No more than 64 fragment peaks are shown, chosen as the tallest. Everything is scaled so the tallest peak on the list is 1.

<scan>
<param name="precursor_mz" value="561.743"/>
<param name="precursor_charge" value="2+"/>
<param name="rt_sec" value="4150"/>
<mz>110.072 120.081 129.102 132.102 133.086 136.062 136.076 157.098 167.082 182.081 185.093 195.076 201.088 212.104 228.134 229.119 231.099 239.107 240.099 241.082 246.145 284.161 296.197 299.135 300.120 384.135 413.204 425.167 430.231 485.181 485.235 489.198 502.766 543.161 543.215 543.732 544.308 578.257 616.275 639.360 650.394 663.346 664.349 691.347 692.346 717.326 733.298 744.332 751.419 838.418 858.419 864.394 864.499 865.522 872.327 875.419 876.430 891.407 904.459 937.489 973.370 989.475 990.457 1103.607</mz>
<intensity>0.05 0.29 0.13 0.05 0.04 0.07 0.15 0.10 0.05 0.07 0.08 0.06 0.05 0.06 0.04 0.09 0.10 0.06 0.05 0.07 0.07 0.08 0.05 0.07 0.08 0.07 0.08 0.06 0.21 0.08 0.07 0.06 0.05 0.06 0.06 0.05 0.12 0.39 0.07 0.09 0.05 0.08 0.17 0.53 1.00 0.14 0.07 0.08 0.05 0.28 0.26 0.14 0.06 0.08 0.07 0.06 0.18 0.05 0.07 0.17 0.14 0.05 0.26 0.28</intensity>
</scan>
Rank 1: EEFTMHDTI
Certainty: 99%
Not ruled out: n/a
Chemical formula: C48H71N11O18S
Matched intensity: 16%
Backbone bonds with an ion: 5 of 8
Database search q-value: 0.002
From protein: ATP-dependent RNA helicase DDX1 (DDX1, Q92499)
Protein's organism: Homo sapiens
Residues the ladder does not order: H6-T8
Ion assignments:
132.102  y1
485.235  y4
616.275  y5
717.326  y6
864.394  y7
241.082  b2-H2O
489.198  b4-H2O
872.327  b7-H2O
973.370  b8-H2O
231.099  a2
110.072  imm(H)
120.081  imm(F)

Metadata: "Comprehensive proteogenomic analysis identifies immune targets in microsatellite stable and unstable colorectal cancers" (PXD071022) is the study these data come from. Derived from Homo sapiens. The sample: material: primary tumor tissue (large intestine); clinical group: mucinous adenocarcinoma; extract: HLA class I peptides (W6/32 immunoprecipitation). No enzymatic digestion preceded the measurement of these peptides. Mass spectrometer used: Orbitrap Ascend.